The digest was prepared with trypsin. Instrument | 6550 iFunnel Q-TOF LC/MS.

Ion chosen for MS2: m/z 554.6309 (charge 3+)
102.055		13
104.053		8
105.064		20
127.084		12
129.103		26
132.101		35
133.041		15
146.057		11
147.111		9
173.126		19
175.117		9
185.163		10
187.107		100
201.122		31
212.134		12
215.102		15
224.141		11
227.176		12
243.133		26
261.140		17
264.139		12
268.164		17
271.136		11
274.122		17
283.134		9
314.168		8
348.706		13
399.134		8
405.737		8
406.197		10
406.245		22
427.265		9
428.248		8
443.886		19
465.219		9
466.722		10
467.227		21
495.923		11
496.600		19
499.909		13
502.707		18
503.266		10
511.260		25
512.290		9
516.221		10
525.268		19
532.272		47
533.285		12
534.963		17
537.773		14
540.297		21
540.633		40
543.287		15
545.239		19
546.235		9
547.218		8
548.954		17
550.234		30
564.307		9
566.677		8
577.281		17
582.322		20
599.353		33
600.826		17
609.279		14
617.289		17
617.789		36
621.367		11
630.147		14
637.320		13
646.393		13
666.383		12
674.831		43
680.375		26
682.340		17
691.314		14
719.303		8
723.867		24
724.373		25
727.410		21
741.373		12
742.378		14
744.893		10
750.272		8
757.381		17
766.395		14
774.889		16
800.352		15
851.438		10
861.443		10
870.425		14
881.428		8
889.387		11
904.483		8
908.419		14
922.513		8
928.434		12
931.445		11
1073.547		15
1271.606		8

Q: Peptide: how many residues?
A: Number of residues: 14.

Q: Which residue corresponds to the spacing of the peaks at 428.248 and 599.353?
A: A gap of 171.105 fits lysine (K) with carbamylation, residue mass 171.101.

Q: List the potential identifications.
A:
1. KAVEK[Carbamyl]PPQTEHIEL, good, 90%

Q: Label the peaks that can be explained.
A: 532.272 [y9 2+] | 132.101 [y1] | 599.353 [b5] | 243.133 [y2-H2O] | 582.322 [b5-NH3] | 261.140 [y2] | 682.340 [y11 2+] | 757.381 [b13-NH3 2+] | 548.954 [prec-NH3 3+] | 102.055 [immonium E] | 348.706 [b6 2+] | 741.373 [y6] | 503.266 [b9-NH3 2+] | 851.438 [y7-H2O] | 428.248 [b4] | 904.483 [b8-NH3]

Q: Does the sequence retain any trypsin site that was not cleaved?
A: Cleavage did not occur after K1; the total is 1.

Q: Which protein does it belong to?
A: Liver carboxylesterase 1 (CES1, P23141), residues 554 to 567.

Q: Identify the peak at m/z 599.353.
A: The ion observed at m/z 599.353 is b5. It represents the first 5 residues (KAVEK), charge 1+.

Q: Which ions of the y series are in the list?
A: y1, y2, y6, y9 and y11.